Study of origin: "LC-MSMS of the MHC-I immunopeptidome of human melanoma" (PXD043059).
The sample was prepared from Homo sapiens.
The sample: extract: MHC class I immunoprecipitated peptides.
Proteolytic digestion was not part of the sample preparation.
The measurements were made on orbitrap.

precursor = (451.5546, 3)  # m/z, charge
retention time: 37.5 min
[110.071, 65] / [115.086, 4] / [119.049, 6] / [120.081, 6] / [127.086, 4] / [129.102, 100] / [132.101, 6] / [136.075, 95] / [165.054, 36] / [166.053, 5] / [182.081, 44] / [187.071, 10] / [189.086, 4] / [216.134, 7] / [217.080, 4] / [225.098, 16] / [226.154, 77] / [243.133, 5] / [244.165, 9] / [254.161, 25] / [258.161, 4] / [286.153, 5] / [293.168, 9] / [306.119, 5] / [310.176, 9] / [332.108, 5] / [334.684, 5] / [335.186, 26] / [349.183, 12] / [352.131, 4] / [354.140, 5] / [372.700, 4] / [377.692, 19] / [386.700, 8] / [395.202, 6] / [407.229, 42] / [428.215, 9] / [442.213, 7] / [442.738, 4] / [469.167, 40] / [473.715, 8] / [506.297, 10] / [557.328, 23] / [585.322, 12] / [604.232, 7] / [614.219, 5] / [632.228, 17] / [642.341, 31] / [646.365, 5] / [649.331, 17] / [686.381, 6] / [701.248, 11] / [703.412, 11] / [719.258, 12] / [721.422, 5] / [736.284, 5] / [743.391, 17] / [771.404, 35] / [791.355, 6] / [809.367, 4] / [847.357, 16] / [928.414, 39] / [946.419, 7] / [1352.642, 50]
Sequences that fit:
1) HSEDYSKVPKY	99%
Modified residues: none; Calculated monoisotopic mass: 1351.6408 Da; Error: +0.8 ppm; Backbone bonds with an ion: 9 of 10; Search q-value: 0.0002; Protein match: CD82 antigen (CD82, P27701); Location: 257-267; Species: Homo sapiens; Precursor neutral mass: 1351.642 Da; Order not shown by the fragments: H1-S2
Assignments:
[110.071, 65] = imm H / [115.086, 4] = none / [119.049, 6] = none / [120.081, 6] = none / [127.086, 4] = none / [129.102, 100] = none / [132.101, 6] = none / [136.075, 95] = imm Y / [165.054, 36] = none / [166.053, 5] = none / [182.081, 44] = y1 / [187.071, 10] = none / [189.086, 4] = internal SE-CO / [216.134, 7] = internal SK / [217.080, 4] = internal SE / [225.098, 16] = b2 / [226.154, 77] = internal PK / [243.133, 5] = none / [244.165, 9] = none / [254.161, 25] = none / [258.161, 4] = none / [286.153, 5] = none / [293.168, 9] = none / [306.119, 5] = none / [310.176, 9] = y2 / [332.108, 5] = internal SED / [334.684, 5] = none / [335.186, 26] = none / [349.183, 12] = none / [352.131, 4] = none / [354.140, 5] = b3 / [372.700, 4] = none / [377.692, 19] = none / [386.700, 8] = none / [395.202, 6] = none / [407.229, 42] = y3 / [428.215, 9] = none / [442.213, 7] = none / [442.738, 4] = none / [469.167, 40] = b4 / [473.715, 8] = b8^2+ / [506.297, 10] = y4 / [557.328, 23] = none / [585.322, 12] = none / [604.232, 7] = a5 / [614.219, 5] = b5-H2O / [632.228, 17] = b5 / [642.341, 31] = none / [646.365, 5] = none / [649.331, 17] = none / [686.381, 6] = none / [701.248, 11] = b6-H2O / [703.412, 11] = y6-H2O / [719.258, 12] = b6 / [721.422, 5] = y6 / [736.284, 5] = none / [743.391, 17] = none / [771.404, 35] = none / [791.355, 6] = none / [809.367, 4] = none / [847.357, 16] = b7 / [928.414, 39] = b8-H2O / [946.419, 7] = b8 / [1352.642, 50] = parent